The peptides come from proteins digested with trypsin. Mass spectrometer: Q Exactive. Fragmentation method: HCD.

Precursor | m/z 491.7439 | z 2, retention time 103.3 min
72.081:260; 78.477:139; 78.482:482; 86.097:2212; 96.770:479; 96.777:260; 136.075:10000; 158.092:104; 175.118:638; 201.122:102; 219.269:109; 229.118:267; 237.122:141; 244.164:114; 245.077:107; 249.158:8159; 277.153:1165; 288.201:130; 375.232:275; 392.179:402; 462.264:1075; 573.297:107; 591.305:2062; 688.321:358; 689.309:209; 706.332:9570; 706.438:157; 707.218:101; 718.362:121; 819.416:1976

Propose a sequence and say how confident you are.
YLDESSLR
Match confidence: very high, 99%
Competing matches: -

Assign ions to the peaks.
Imm-Y at 136.075 | y6 at 706.332 | a2 at 249.158 | Imm-L/I at 86.097 | y5 at 591.305 | y7 at 819.416 | b2 at 277.153 | y4 at 462.264 | y1 at 175.118 | b3 at 392.179 | y6-H2O at 688.321 | y3 at 375.232 | internal LD at 229.118 | y6-NH3 at 689.309 | y2 at 288.201 | y5-H2O at 573.297 | internal DE at 245.077 | y1-NH3 at 158.092 | internal SL at 201.122

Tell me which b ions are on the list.
b2 and b3.

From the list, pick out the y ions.
y1, y2, y3, y4, y5, y6 and y7.

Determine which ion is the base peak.
The identity of the m/z 136.075 peak is Imm-Y: the immonium ion of tyrosine.

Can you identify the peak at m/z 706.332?
m/z 706.332 is labelled y6, which refers to the last 6 residues (DESSLR), charge 1+.